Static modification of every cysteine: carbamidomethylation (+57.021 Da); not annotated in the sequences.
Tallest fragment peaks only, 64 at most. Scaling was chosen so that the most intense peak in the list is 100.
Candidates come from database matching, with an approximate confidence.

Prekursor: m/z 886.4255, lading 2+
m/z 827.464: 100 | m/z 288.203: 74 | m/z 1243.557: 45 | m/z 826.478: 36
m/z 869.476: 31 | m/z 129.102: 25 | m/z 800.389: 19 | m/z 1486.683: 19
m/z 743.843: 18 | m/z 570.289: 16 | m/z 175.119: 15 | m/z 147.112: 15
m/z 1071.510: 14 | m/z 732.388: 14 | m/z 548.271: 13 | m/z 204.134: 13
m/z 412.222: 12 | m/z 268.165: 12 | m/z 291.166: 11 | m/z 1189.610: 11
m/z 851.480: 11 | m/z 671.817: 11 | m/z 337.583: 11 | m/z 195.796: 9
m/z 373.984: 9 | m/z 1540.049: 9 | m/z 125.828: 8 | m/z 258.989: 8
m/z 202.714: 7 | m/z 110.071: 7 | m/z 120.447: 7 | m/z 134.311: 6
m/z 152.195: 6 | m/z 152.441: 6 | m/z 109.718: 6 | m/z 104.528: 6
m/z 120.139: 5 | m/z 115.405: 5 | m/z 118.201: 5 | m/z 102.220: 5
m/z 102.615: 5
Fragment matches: 147.112 = y1 +K, 204.134 = y2 +G, 291.166 = y3 +S, 548.271 = y5 +EQ, 732.388 = y7 +AL, 1071.510 = y10 +SDH, 1243.557 = y12 +GN[Deamidated], 671.817 = y13++ +V, 1486.683 = y15 +GS, 743.843 = y15++, 800.389 = y16++ +I, 129.102 = y1-H2O, 268.165 = b3-H2O, 412.222 = b5-H2O, 110.071 = H immonium
First choice: ATIGSVGN[Deamidated]SDHALEQSGK (very high, 98%)
Molecular formula: C72H118N22O30
Error: -1.1 ppm
Backbone bonds with an ion: 10 of 17
From protein: Large ribosomal subunit protein uL2 (rplB, A0A0S3UJG9)
Taxon: Prevotella intermedia
Observed mass: 1770.836 Da
Residues whose order the peaks leave open: A1-T2, G4-S5, G7-N8, S9-H11, A12-L13, E14-Q15

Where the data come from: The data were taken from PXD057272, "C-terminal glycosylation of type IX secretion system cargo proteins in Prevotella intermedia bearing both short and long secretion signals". The sample analysed here came from Prevotella intermedia ATCC 25611 = DSM 20706. Recorded for this sample: strain: ATCC 25611; medium: brain-heart infusion and tryptic soy broth with hemin, vitamin K and cysteine; time: 24 h growth. Digestion of the proteins employed trypsin. Source instrument: Orbitrap Fusion Lumos.